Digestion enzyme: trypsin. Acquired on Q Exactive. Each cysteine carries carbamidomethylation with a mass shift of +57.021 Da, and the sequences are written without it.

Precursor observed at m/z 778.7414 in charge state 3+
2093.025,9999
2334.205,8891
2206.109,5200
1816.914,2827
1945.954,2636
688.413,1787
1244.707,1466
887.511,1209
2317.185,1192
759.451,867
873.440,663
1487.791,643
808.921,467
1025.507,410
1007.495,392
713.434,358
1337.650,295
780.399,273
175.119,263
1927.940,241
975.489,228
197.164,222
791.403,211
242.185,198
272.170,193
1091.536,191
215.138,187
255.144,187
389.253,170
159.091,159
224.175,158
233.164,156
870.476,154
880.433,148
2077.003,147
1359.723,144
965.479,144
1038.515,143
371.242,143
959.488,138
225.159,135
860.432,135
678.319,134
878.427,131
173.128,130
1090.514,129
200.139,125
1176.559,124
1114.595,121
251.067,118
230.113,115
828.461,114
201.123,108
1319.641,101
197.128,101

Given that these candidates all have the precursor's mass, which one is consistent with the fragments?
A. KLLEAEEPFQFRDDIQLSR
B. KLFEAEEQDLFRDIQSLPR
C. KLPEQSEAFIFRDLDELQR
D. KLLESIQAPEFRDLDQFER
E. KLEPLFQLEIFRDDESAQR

Result: B, KLFEAEEQDLFRDIQSLPR. Match counts for b and y ions: 4 for A, 15 for B, 4 for C, 4 for D and 4 for E.

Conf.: confident
Assignments: {"175.12": "y1 +R", "272.17": "y2 +P", "713.43": "y6", "828.46": "y7 +D", "1244.71": "y10 +LFR", "1359.72": "y11 +D", "1487.79": "y12 +Q", "808.92": "y13^2 +E", "873.44": "y14^2 +E", "1816.91": "y15 +A", "1945.95": "y16 +E", "2093.03": "y17 +F", "2206.11": "y18 +L", "242.19": "b2 +KL", "389.25": "b3 +F", "255.14": "y2-NH3", "1114.60": "y9-NH3", "1927.94": "y16-H2O", "224.18": "b2-H2O", "225.16": "b2-NH3", "371.24": "b3-H2O", "2334.21": "precursor", "173.13": "internal SL-CO", "201.12": "internal SL"}